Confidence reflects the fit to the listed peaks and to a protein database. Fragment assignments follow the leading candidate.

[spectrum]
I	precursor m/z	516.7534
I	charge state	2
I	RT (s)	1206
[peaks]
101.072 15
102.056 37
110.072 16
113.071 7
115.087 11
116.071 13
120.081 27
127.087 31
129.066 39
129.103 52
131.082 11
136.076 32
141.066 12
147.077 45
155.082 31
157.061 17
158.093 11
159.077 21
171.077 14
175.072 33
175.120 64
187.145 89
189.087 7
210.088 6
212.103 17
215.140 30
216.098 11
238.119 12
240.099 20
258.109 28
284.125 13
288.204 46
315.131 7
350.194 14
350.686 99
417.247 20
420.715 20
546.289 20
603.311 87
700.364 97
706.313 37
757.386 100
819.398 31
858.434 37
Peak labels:
E immonium 102.056
internal GP-CO 127.087
internal TG-CO 131.082
internal TG-H2O 141.066
a2 147.077
internal GP 155.082
b2-H2O 157.061
y1-NH3 158.093
internal TG 159.077
internal ST-H2O 171.077
b2 175.072
y1 175.120
internal ST 189.087
internal GPG 212.103
b3-H2O 258.109
internal PGE 284.125
y2 288.204
b4-H2O 315.131
y6 2+ 350.686
y3 417.247
y8-H2O 2+ 420.715
y4 546.289
y5 603.311
y6 700.364
y7 757.386
y8 858.434
Assignment: SSTGPGEQ[+0.9840]LR
Reliability: 0.99
Could also be: nothing close
Share of listed intensity explained: 67% | Cleavages seen: 8 of 9 | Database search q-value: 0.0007 | Protein's organism: Equus caballus

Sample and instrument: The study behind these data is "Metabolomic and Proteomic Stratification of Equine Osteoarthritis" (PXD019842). Origin (species): Equus caballus. The sample: material: synovial fluid; extract: native (no depletion). The protein sample was treated with trypsin for digestion. MS used: Q Exactive.